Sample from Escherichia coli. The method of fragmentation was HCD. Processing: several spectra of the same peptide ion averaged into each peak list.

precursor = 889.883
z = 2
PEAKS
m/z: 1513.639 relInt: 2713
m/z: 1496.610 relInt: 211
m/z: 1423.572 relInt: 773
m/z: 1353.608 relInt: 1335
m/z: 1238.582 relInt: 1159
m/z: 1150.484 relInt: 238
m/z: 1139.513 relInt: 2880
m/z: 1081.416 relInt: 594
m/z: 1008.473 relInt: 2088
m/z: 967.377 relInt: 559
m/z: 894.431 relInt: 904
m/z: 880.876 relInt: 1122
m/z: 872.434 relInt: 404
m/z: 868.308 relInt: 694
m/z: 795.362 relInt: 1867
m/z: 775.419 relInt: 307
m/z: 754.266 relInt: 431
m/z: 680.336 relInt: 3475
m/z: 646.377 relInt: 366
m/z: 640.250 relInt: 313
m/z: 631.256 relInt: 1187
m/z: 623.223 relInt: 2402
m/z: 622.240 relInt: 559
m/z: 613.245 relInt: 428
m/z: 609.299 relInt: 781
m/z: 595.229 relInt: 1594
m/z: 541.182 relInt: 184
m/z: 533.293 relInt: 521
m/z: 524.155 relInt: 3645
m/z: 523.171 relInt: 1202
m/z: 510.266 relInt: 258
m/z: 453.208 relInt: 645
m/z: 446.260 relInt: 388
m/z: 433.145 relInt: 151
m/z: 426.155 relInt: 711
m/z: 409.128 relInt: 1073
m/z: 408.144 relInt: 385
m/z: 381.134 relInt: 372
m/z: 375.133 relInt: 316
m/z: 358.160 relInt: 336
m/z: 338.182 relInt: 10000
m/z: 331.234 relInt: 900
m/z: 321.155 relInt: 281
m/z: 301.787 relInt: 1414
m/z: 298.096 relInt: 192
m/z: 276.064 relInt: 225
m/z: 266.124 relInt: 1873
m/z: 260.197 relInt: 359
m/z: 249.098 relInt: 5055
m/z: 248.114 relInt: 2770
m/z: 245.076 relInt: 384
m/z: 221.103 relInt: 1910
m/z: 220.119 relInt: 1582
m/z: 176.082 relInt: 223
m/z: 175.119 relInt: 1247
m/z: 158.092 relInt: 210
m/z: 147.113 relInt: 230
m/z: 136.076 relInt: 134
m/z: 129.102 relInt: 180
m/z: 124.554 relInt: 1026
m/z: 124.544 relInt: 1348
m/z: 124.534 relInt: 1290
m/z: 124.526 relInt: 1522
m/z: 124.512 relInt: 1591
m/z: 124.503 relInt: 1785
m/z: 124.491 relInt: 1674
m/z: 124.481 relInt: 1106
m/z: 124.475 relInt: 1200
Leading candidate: QHC[Carbamidomethyl]DVMNVDAGVDYR
Posterior probability: 99%
Competing matches: -
Chemical formula: C72H111N23O26S2 | Calculated monoisotopic mass: 1777.7512 Da | Matched intensity: 68% | Species: Escherichia coli | Residues whose order the peaks leave open: Q1-H2, G11-V12
Marked peaks:
mz,ion
338.18,y2
249.10,b2-NH3
524.16,b4-NH3
680.34,y6
1139.51,y10
248.11,b2-H2O
1513.64,y13
623.22,b5-NH3
1008.47,y9
266.12,b2
795.36,y7
1353.61,y12
175.12,y1
523.17,b4-H2O
1238.58,y11
880.88,precursor-H2O²⁺
409.13,b3-NH3
894.43,y8
609.30,y5
1423.57,b13-H2O
426.16,b3
868.31,b7-NH3
453.21,y3
1081.42,b9-H2O
622.24,b5-H2O
967.38,b8-NH3
754.27,b6-NH3
408.14,b3-H2O
375.13,internal C[Carbamidomethyl]DV
640.25,b5
321.16,y2-NH3
276.06,internal C[Carbamidomethyl]D
1496.61,y13-NH3
158.09,y1-NH3
298.10,internal HC[Carbamidomethyl]
541.18,b4
136.08,immonium Y